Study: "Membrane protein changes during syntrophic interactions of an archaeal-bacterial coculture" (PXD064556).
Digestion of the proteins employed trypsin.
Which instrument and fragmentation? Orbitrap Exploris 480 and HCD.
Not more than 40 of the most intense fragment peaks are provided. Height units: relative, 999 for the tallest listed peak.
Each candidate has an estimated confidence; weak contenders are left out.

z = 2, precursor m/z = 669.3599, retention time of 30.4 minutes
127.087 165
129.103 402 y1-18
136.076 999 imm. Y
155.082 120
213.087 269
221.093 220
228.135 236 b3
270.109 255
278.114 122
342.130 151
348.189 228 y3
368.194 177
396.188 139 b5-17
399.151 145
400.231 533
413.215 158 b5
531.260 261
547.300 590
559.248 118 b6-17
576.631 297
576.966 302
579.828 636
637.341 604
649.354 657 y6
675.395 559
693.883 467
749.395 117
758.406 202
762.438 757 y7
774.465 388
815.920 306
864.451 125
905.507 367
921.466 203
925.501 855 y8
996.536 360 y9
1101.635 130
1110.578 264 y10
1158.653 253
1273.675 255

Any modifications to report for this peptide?
Negative.

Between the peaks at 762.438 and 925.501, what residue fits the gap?
gap=163.063; residue=tyrosine (Y); residue mass=163.063

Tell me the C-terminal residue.
Lysine, written K.

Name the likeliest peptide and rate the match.
- GGLNAYITSLSNK: high

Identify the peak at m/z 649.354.
The ion y6 gives the peak at m/z 649.354; it corresponds to the last 6 residues (TSLSNK), charge 1+.